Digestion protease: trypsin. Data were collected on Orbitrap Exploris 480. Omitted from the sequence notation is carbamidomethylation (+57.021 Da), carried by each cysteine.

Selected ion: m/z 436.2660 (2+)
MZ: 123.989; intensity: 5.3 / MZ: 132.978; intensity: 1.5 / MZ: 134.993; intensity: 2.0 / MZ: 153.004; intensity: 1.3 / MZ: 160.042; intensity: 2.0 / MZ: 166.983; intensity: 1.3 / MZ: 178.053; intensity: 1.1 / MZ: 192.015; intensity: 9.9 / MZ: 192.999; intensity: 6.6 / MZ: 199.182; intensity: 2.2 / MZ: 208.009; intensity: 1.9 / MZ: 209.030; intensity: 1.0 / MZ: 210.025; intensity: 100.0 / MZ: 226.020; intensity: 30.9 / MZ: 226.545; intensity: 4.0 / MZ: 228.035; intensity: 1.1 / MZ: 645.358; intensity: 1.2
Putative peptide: LLEVIER [0.30]; else IIEVLER [0.30]
Neutral mass: 870.517 Da
Fragment matches (first sequence):
645.36  y5
199.18  a2